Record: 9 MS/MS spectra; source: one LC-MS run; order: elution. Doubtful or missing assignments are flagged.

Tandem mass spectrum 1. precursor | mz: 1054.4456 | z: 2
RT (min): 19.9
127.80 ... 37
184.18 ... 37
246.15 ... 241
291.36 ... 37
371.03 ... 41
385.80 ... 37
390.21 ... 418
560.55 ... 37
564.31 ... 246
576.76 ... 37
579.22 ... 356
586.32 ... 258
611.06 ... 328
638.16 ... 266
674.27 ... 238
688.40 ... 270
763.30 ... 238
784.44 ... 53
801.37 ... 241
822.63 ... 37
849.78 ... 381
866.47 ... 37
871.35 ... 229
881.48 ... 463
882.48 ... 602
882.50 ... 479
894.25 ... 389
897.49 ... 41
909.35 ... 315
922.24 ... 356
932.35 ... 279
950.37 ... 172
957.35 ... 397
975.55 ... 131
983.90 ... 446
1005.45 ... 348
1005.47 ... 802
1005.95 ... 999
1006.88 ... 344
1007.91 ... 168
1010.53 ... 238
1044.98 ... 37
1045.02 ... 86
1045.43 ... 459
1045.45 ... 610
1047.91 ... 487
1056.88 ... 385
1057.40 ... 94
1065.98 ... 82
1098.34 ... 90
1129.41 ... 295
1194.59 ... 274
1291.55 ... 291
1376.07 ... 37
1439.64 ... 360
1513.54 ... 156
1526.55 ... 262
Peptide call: EEGEDKEDS(+79.97)QPPTPVSQR (about even)
Peaks accounted for:
- 1045.45: parent-H2O^2+
- 881.48: y8
- 390.21: y3
- 1005.45: parent-H3PO4^2+
- 1129.41: b10-H3PO4
- 1291.55: y11
- 932.35: b8
- 586.32: y5
- 784.44: y7

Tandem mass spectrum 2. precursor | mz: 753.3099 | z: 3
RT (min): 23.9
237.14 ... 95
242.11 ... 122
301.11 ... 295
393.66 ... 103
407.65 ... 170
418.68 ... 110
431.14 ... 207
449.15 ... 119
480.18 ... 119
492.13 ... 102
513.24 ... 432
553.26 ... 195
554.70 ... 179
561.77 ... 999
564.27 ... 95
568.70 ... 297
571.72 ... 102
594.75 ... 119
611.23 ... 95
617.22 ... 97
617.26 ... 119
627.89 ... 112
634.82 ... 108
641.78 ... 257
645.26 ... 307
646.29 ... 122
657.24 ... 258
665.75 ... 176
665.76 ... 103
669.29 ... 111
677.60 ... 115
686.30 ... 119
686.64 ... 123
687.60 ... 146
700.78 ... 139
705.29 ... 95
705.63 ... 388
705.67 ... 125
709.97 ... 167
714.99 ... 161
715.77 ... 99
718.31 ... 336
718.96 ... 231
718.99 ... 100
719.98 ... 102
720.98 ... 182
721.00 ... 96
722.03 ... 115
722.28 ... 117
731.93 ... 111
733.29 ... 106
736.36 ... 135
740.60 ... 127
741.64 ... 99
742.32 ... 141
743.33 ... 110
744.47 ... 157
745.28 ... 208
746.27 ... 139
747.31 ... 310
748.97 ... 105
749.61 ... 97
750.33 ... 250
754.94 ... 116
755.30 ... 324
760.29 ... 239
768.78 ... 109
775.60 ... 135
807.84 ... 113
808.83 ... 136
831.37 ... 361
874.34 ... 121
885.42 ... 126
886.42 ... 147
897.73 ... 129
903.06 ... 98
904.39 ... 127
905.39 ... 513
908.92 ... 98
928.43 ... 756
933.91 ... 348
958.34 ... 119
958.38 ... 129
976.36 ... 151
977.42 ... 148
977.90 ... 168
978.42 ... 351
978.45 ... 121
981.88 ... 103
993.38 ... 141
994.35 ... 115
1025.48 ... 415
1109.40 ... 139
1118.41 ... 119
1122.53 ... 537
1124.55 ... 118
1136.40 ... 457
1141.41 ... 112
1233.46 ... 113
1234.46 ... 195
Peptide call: SGC(+57.02)SGPVDSEC(+57.02)PPPPSS(+79.97)PVHK (highly likely); alternatively SGC(+57.02)SGPVDSEC(+57.02)PPPPS(+79.97)SPVHK (less likely)
The doubt is over which residue is modified.
Calculated monoisotopic mass: 2256.9181 Da
Cleavages seen: 10 of 20
Peaks accounted for, taking the likeliest candidate:
- 561.77: y10^2+
- 928.43: y8
- 1122.53: y10
- 905.39: y16^2+
- 1136.40: b11
- 513.24: y9^2+
- 1025.48: y9
- 831.37: y7
- 933.91: y17^2+
- 747.31: parent-H2O^3+
- 645.26: b7
- 641.78: y11^2+
- 760.29: b8
- 431.14: b5-H2O
- 553.26: y10-NH3^2+
- 976.36: b10
- 977.42: y18^2+
- 449.15: b5
- 958.34: b10-H2O
- 1233.46: b12

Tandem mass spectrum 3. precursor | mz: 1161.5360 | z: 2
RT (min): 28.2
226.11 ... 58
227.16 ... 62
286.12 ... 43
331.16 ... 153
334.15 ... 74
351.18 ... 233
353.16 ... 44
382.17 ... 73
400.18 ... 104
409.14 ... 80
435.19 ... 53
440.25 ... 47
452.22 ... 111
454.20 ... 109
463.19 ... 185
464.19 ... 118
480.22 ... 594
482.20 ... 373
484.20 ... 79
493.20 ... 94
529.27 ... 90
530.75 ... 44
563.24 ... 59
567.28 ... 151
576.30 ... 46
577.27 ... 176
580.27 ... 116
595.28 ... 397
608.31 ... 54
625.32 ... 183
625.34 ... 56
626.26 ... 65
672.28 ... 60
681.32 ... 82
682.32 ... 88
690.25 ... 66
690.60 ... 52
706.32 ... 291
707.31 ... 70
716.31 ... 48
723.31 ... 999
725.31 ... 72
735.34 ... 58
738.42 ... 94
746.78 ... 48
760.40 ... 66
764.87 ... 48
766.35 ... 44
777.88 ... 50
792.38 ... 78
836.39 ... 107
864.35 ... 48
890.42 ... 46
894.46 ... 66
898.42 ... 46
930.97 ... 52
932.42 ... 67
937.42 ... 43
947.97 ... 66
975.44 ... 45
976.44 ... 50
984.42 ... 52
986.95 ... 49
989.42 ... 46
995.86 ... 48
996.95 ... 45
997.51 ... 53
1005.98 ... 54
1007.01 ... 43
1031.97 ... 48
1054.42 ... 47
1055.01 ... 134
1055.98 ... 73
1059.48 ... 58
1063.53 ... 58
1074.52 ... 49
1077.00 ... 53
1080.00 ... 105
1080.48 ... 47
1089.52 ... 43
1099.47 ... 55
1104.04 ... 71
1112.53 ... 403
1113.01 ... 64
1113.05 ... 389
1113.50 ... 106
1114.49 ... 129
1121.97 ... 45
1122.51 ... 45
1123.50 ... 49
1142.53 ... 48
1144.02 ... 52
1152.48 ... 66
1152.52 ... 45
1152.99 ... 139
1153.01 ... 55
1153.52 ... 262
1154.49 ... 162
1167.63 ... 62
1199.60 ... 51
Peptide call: VNHEPEPAGGATPGATLPKS(+79.97)PSQ (almost certain)
Calculated monoisotopic mass: 2321.0689 Da
Cleavages seen: 10 of 22
Peaks accounted for:
- 723.31: y6
- 480.22: b4
- 706.32: b6
- 351.18: b3
- 463.19: b4-NH3
- 625.32: y6-H3PO4
- 577.27: b5
- 331.16: y3
- 836.39: y7
- 1080.00: b22-NH3^2+
- 400.18: y4-H3PO4
- 738.42: y7-H3PO4
- 334.15: b3-NH3
- 626.26: y5
- 735.34: b16-NH3^2+
- 1059.48: b11
- 1142.53: b12-H2O
- 440.25: internal PGATL
- 1152.52: parent-H2O^2+
- 937.42: y8

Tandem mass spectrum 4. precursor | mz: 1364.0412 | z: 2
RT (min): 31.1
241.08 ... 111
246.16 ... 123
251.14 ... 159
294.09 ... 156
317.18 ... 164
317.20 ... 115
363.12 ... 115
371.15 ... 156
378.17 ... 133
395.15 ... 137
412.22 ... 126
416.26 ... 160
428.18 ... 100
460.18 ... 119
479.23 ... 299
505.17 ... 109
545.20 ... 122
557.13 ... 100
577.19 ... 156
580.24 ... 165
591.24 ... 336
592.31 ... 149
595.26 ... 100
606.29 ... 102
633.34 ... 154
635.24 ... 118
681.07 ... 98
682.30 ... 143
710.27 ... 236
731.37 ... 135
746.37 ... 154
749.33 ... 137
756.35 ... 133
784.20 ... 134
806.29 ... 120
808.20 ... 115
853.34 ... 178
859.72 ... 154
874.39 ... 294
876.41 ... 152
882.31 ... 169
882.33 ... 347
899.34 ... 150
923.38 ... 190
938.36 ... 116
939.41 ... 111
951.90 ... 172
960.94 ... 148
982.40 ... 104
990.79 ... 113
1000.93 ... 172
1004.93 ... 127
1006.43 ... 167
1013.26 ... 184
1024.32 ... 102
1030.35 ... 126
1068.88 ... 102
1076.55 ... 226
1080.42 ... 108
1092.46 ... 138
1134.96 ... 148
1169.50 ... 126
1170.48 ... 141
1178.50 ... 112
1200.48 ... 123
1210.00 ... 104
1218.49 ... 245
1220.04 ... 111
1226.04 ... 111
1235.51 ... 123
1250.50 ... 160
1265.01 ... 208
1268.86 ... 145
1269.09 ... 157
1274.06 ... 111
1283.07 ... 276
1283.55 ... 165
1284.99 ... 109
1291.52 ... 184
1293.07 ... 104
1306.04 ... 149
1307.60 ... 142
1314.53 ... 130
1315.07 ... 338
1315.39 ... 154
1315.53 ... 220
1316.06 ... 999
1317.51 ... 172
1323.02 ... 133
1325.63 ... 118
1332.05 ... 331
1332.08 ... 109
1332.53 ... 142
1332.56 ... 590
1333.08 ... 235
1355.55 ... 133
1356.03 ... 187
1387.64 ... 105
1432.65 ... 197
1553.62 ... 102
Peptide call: GSM(+15.99)PAYSGN(+0.98)NMDKSDS(+79.97)ELNSEVAAR (about even)
Peaks accounted for:
- 882.33: b9
- 1315.07: parent-H3PO4^2+
- 874.39: y16-H3PO4^2+
- 1218.49: y22^2+
- 710.27: b7
- 923.38: y16^2+
- 416.26: y4
- 746.37: y7
- 1169.50: y22-H3PO4^2+
- 246.16: y2
- 460.18: b5
- 317.20: y3
- 1210.00: y22-NH3^2+

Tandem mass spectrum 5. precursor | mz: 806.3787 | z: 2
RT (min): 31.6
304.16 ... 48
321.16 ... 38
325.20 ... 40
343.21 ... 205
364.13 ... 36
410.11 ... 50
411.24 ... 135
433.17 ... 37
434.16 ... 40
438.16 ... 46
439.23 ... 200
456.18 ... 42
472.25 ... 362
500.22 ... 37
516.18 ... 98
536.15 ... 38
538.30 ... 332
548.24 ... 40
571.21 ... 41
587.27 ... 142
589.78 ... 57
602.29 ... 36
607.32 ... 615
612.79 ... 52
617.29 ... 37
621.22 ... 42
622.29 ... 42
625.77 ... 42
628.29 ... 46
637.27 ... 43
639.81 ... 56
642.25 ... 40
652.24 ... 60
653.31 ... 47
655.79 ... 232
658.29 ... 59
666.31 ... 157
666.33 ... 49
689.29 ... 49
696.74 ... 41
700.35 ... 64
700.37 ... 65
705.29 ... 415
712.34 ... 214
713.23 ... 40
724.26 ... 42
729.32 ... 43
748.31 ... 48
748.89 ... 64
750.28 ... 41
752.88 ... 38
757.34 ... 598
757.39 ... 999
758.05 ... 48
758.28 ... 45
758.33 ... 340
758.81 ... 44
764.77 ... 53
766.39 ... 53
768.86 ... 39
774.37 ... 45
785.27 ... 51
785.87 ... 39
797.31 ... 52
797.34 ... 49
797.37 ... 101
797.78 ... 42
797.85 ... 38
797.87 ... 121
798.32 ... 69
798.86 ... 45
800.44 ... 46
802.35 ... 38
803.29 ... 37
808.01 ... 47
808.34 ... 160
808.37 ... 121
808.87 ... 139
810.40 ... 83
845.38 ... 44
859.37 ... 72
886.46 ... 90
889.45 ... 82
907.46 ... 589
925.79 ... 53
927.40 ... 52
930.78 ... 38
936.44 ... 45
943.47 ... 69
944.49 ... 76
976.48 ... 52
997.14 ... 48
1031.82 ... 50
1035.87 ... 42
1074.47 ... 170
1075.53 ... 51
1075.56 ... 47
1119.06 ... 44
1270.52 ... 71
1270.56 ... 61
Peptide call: STLHVS(+79.97)PPPSADPAR (almost certain)
Calculated monoisotopic mass: 1610.7454 Da
Cleavages seen: 7 of 14
Peaks accounted for:
- 757.39: parent-H3PO4^2+
- 607.32: b6-H3PO4
- 907.46: y9
- 705.29: b6
- 538.30: b5
- 655.79: y12^2+
- 712.34: y13^2+
- 343.21: y3
- 439.23: b4
- 1074.47: y10
- 587.27: y11^2+
- 411.24: a4
- 797.87: parent-NH3^2+
- 797.37: parent-H2O^2+
- 810.40: y8
- 889.45: y9-H2O
- 976.48: y10-H3PO4
- 1075.56: y11-H3PO4
- 802.35: b7
- 364.13: internal VS(+79.97)P

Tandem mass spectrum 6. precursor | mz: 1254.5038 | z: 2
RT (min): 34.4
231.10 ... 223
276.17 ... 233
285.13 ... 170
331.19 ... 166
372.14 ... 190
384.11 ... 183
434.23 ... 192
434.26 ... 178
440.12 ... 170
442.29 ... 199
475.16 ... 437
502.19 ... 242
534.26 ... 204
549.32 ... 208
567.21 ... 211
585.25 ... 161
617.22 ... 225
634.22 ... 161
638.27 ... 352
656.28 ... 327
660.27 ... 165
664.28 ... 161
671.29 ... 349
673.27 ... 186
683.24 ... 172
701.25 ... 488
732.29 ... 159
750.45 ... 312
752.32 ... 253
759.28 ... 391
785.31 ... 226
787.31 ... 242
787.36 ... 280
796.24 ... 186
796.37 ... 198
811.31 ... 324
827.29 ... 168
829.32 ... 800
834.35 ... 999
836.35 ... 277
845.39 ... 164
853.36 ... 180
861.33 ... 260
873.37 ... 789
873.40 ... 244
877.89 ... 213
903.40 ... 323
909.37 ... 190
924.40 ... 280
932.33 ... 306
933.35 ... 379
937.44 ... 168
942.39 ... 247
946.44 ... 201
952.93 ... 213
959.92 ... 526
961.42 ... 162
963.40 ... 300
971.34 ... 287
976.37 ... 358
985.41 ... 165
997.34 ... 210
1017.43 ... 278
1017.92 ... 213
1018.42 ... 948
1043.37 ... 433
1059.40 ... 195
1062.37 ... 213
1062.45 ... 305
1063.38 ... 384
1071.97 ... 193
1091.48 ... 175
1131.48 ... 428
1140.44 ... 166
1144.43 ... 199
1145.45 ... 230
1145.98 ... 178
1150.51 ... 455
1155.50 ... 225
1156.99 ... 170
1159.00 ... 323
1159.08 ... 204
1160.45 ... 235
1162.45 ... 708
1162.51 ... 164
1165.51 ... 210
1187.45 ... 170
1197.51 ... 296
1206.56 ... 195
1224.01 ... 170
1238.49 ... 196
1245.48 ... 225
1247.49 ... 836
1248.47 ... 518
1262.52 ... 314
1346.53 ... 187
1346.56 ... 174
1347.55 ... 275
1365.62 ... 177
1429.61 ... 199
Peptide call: TEEDPEGAM(+15.99)SVVSVETS(+79.97)DDGTTR (more likely than not); alternatively TEEDPEGAM(+15.99)SVVSVET(+79.97)SDDGTTR (less likely)
The doubt is over which residue is modified.
Peaks accounted for, taking the likeliest candidate:
- 834.35: y8-H3PO4
- 1247.49: y11
- 829.32: b8
- 1162.45: b11
- 475.16: b4
- 1043.37: y9-H2O
- 1063.38: b10
- 976.37: b9
- 811.31: b8-H2O
- 932.33: y8
- 1062.45: y10-H3PO4
- 963.40: y9-H3PO4
- 1017.43: y19^2+
- 502.19: internal PEGAM(+15.99)
- 1160.45: y10
- 276.17: y2
- 1245.48: parent-H2O^2+
- 231.10: b2
- 1144.43: b11-H2O
- 1429.61: b14-H2O
- 434.23: y4
- 1346.56: y12
- 683.24: b6-H2O
- 664.28: y6

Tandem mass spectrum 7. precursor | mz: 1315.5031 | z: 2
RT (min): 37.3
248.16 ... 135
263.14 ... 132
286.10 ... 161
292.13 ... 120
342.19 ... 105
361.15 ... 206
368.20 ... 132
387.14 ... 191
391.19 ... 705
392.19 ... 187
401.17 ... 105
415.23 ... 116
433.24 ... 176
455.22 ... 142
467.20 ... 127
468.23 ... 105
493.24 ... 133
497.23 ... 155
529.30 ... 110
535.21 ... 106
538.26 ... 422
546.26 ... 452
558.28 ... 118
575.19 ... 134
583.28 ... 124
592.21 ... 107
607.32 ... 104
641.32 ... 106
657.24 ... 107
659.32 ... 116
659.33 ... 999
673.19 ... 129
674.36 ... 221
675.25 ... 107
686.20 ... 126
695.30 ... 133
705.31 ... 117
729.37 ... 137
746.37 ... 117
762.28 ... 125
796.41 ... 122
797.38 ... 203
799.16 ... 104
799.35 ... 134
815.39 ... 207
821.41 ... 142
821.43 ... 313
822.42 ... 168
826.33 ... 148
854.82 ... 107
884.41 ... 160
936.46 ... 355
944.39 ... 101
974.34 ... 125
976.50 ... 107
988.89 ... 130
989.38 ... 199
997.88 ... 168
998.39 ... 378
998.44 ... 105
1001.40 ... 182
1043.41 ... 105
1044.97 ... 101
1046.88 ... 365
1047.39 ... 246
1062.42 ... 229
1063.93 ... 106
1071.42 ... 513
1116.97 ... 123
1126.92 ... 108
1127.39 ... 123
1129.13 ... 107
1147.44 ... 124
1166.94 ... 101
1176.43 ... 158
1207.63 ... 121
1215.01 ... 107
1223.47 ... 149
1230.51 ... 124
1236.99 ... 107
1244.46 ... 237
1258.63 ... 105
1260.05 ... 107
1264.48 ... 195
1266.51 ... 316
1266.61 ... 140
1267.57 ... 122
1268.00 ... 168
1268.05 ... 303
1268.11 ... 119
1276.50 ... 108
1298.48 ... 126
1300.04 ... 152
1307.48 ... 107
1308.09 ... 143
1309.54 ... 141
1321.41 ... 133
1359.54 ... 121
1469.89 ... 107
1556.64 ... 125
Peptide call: VYQFPEC(+57.02)DS(+79.97)DEDEDFKQQDR (highly likely)
Calculated monoisotopic mass: 2628.9952 Da
Cleavages seen: 8 of 19
Peaks accounted for:
- 391.19: b3
- 1071.42: y17-H3PO4^2+
- 546.26: y4
- 538.26: b4
- 998.39: y16-H3PO4^2+ M+1
- 1046.88: y16^2+
- 936.46: y7
- 1266.51: parent-H3PO4^2+
- 821.43: y6
- 674.36: y5
- 997.88: y16-H3PO4^2+
- 1223.47: b10-H3PO4
- 1309.54: y10
- 263.14: b2
- 401.17: y3-NH3

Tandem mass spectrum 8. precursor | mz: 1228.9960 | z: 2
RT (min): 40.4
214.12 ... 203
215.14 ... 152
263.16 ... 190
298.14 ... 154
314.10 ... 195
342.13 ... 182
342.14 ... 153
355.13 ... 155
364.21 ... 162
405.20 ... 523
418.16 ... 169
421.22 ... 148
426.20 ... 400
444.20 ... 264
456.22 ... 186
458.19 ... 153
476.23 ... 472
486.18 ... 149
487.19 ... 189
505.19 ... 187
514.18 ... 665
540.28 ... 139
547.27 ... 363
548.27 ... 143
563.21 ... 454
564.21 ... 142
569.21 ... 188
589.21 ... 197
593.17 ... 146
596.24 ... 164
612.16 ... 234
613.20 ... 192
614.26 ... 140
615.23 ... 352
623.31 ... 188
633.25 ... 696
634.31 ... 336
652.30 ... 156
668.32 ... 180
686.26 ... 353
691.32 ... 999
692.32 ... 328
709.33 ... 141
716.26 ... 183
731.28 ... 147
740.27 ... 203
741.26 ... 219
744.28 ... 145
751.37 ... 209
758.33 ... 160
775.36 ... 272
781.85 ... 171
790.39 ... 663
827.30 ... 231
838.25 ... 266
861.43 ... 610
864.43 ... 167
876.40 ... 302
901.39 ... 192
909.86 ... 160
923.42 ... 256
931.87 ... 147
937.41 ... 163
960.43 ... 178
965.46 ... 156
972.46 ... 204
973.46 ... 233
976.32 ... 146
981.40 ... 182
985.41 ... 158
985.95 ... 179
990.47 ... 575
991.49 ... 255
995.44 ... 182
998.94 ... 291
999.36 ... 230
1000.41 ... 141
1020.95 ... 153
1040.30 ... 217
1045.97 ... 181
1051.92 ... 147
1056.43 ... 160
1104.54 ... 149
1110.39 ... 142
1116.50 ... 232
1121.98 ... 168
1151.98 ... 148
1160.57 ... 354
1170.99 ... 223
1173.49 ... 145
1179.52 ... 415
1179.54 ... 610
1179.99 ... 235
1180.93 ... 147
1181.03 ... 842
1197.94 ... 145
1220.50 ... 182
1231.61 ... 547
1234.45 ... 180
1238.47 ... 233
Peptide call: AEDS(+79.97)EPESDGEAGIEAVGSAAEEK (almost certain)
Calculated monoisotopic mass: 2455.9752 Da
Cleavages seen: 13 of 23
Peaks accounted for:
- 691.32: y7
- 514.18: b5-H3PO4
- 790.39: y8
- 861.43: y9
- 990.47: y10
- 1231.61: y13
- 405.20: y3
- 476.23: y4
- 547.27: y5
- 1160.57: y12
- 634.31: y6
- 838.25: b7
- 923.42: y19^2+
- 1179.99: parent-H3PO4^2+
- 612.16: b5
- 973.46: y10-H2O M+1
- 827.30: b8-H3PO4
- 999.36: b10-H3PO4
- 1040.30: b9
- 972.46: y10-H2O
- 740.27: b7-H3PO4

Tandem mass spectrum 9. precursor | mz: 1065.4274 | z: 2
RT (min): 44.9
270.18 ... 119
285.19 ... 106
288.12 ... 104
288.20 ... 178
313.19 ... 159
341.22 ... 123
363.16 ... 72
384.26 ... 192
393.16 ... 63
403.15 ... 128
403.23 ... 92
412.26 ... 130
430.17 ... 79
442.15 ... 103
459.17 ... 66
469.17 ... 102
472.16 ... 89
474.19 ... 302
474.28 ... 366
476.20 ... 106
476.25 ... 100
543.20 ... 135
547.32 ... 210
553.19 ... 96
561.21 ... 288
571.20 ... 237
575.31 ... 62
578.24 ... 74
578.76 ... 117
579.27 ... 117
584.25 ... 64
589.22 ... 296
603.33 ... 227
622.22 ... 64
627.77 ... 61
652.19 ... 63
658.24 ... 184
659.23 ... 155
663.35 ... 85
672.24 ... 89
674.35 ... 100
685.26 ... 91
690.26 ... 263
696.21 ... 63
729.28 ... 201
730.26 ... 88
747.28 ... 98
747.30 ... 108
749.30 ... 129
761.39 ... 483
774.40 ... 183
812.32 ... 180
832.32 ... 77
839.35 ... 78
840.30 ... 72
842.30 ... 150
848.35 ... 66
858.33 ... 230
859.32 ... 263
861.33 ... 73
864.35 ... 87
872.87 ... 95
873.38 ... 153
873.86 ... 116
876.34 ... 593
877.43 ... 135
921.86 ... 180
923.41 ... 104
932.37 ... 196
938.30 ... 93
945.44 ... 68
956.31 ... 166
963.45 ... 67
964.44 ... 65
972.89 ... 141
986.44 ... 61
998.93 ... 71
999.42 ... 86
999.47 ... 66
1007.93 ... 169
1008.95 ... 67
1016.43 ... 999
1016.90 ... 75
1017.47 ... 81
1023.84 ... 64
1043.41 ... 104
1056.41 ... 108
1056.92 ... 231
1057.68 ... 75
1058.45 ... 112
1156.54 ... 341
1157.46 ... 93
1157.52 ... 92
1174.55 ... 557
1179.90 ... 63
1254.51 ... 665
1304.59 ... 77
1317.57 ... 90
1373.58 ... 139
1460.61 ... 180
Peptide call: WTGEDSAEPNS(+79.97)DSAEWIR (highly likely)
Calculated monoisotopic mass: 2128.8375 Da
Cleavages seen: 12 of 17
Peaks accounted for:
- 1016.43: parent-H3PO4^2+
- 1254.51: y10
- 876.34: b8
- 761.39: y6
- 474.28: y3
- 1156.54: y10-H3PO4
- 474.19: b4
- 589.22: b5
- 1056.92: parent-NH3^2+
- 858.33: b8-H2O
- 603.33: y4
- 729.28: b7-H2O
- 658.24: b6-H2O
- 921.86: y16^2+
- 288.20: y2
- 873.38: y16-H3PO4^2+ M+1
- 578.76: y10-H3PO4^2+
- 1056.41: parent-H2O^2+
- 747.30: b7
- 288.12: internal TGE
- 1043.41: y8
- 923.41: y17-H3PO4^2+
- 674.35: y5
- 872.87: y16-H3PO4^2+
- 1157.46: y9
- 945.44: y8-H3PO4
- 652.19: internal PNS(+79.97)DSA
- 627.77: y10^2+

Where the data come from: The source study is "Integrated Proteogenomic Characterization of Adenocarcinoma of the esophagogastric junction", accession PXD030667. Sample from Homo sapiens. The digest was prepared with trypsin. Data were collected on autoflex.